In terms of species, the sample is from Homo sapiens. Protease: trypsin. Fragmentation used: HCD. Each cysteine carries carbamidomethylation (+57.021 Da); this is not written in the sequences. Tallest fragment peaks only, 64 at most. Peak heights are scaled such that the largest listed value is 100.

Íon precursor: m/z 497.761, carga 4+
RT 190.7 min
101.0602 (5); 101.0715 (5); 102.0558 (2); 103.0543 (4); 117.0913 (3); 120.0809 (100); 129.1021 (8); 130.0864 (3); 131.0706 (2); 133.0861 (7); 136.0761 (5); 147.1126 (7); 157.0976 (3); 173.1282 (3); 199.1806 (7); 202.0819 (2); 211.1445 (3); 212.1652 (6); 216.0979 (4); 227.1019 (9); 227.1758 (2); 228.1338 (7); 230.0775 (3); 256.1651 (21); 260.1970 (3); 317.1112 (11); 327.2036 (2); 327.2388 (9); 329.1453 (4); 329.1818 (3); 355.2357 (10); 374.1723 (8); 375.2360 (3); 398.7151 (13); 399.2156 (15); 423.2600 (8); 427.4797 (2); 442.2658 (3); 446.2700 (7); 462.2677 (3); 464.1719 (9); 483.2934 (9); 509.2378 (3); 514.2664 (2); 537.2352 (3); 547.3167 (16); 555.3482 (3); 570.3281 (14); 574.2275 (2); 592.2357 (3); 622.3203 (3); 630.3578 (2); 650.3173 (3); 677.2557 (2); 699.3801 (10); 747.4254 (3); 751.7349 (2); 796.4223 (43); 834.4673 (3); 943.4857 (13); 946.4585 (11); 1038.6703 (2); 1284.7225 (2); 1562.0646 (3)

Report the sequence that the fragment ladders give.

Charge 4+ and m/z 497.761 put the neutral mass of the precursor at 1987.015 Da.

With water plus a proton (19.018) as the starting point, the y ladder from the C-terminus reads:
y1 147.1126: +128.0948 = K
y2 260.1970: +113.0844 = L/I
y3 423.2600: +163.0630 = Y
y4 570.3281: +147.0681 = F
y5 699.3801: +129.0520 = E
y6 796.4223: +97.0422 = P
y7 943.4857: +147.0634 = F
The last y ion falls 1044.54 short of MH+, which corresponds to a gap of unknown composition

Series: b; read from: N-terminus; start: a proton (1.007):
b ion 157.0976: +156.0903 = a gap (could be R, or G + V, in either order)
b ion 256.1651: +99.0675 = V
b ion 355.2357: +99.0706 = V
b ion 483.2934: +128.0577 = Q
b ion 630.3578: +147.0644 = F
b ion 946.4585: +316.1007 = a gap of unknown composition

Across the two ladders, b 946.4585 to the complement of y 943.4857: 99.09 = V

Putting the steps together: [gap 156.0903]VVQF[gap 316.1007]VFPEFYLK. This is not a full sequence. Leu and Ile weigh the same, so both are written L.

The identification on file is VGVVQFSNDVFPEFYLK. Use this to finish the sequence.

156.0903 Da is VG, whose residues add up to 156.090.
316.1007 Da is SND, whose residues add up to 316.102.
Calculated mass 1987.009 Da; observed 1987.015 Da.

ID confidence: 99%
Matched peaks:
120.0809 → Imm-F
796.4223 → y6
256.1651 → b3
570.3281 → y4
398.7151 → y6 2+
943.4857 → y7
317.1112 → SND internal
946.4585 → b9
355.2357 → b4
699.3801 → y5
327.2388 → a4
483.2934 → b5
227.1019 → PE internal
374.1723 → FPE internal
129.1021 → a2
423.2600 → y3
147.1126 → y1
228.1338 → VQ internal
136.0761 → Imm-Y
101.0715 → Imm-Q
329.1453 → NDV internal
650.3173 → PEFYL internal
230.0775 → ND internal
260.1970 → y2
157.0976 → b2
537.2352 → PEFY internal
130.0864 → y1-NH3
202.0819 → SN internal
327.2036 → VVQ internal
630.3578 → b6
102.0558 → Imm-E